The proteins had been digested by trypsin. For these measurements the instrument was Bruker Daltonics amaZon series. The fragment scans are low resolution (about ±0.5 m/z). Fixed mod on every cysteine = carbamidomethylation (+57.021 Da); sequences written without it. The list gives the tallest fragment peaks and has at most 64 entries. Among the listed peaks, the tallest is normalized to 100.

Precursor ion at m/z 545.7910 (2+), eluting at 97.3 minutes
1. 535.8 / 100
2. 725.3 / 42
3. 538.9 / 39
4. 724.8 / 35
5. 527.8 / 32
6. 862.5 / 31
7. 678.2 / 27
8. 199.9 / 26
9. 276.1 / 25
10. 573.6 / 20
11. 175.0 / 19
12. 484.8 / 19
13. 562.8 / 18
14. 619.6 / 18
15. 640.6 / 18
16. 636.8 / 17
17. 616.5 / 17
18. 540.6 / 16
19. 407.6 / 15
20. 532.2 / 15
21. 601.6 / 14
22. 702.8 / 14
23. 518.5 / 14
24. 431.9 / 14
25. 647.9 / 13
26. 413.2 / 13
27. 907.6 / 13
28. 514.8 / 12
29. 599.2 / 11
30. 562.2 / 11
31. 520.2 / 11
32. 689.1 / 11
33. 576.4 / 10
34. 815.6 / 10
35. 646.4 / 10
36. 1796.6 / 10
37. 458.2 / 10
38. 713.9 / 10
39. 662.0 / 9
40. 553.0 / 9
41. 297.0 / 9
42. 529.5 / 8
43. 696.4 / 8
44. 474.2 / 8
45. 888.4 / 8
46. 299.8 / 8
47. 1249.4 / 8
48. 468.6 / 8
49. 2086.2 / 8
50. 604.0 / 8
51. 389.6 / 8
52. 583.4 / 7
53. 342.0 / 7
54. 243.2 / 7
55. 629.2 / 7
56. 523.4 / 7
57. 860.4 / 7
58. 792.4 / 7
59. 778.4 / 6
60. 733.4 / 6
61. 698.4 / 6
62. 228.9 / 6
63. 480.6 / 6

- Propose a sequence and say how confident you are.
  * DIALCELTR, very strong

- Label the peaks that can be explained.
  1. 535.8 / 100 ?
2. 725.3 / 42 ?
3. 538.9 / 39 ?
4. 724.8 / 35 ?
5. 527.8 / 32 ?
6. 862.5 / 31 y7
7. 678.2 / 27 y5
8. 199.9 / 26 ?
9. 276.1 / 25 y2
10. 573.6 / 20 ?
11. 175.0 / 19 y1
12. 484.8 / 19 ?
13. 562.8 / 18 ?
14. 619.6 / 18 ?
15. 640.6 / 18 ?
16. 636.8 / 17 ?
17. 616.5 / 17 ?
18. 540.6 / 16 ?
19. 407.6 / 15 ?
20. 532.2 / 15 ?
21. 601.6 / 14 ?
22. 702.8 / 14 ?
23. 518.5 / 14 y4
24. 431.9 / 14 y7^2+
25. 647.9 / 13 ?
26. 413.2 / 13 b4
27. 907.6 / 13 ?
28. 514.8 / 12 ?
29. 599.2 / 11 ?
30. 562.2 / 11 ?
31. 520.2 / 11 ?
32. 689.1 / 11 ?
33. 576.4 / 10 ?
34. 815.6 / 10 b7
35. 646.4 / 10 ?
36. 1796.6 / 10 ?
37. 458.2 / 10 ?
38. 713.9 / 10 ?
39. 662.0 / 9 ?
40. 553.0 / 9 ?
41. 297.0 / 9 ?
42. 529.5 / 8 ?
43. 696.4 / 8 ?
44. 474.2 / 8 ?
45. 888.4 / 8 ?
46. 299.8 / 8 ?
47. 1249.4 / 8 ?
48. 468.6 / 8 ?
49. 2086.2 / 8 ?
50. 604.0 / 8 ?
51. 389.6 / 8 y3
52. 583.4 / 7 ?
53. 342.0 / 7 ?
54. 243.2 / 7 ?
55. 629.2 / 7 ?
56. 523.4 / 7 ?
57. 860.4 / 7 ?
58. 792.4 / 7 ?
59. 778.4 / 6 ?
60. 733.4 / 6 ?
61. 698.4 / 6 ?
62. 228.9 / 6 ?
63. 480.6 / 6 ?

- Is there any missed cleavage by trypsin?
  Missed cleavages: none.